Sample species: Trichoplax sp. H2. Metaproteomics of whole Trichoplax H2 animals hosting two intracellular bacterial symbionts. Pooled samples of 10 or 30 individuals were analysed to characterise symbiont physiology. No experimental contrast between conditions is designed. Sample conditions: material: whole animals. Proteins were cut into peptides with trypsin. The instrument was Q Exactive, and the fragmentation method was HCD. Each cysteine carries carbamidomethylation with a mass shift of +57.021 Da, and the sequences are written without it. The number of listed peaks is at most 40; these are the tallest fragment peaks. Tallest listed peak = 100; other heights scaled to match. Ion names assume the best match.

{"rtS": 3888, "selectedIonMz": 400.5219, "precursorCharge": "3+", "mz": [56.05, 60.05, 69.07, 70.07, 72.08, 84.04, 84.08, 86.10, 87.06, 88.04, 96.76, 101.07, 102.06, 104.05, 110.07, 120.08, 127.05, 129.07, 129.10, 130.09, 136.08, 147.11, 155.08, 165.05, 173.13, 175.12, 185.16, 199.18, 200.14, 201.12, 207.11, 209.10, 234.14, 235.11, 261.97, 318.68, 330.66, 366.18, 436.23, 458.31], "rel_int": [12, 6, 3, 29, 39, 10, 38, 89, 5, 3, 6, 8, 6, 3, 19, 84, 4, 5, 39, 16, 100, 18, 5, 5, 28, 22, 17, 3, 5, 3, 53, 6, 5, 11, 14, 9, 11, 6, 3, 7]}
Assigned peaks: 147.11 is y1, 234.14 is y2, 330.66 is y6++, 366.18 is y7++, 235.11 is b2, 129.10 is y1-H2O, 130.09 is y1-NH3, 207.11 is a2, 209.10 is internal-AH, 60.05 is immonium S, 84.08 is immonium K-NH3, 104.05 is immonium M, 110.07 is immonium H, 120.08 is immonium F, 136.08 is immonium Y
Peptide matches:
1. AYSFAHASMSK, probability 99%
PTMs: none; Molecular formula: C53H78N14O16S; Intensity explained: 55%; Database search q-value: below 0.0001; Precursor neutral mass: 1198.544 Da; Residues the ladder does not order: A1-Y2, S3-F4, H6-M9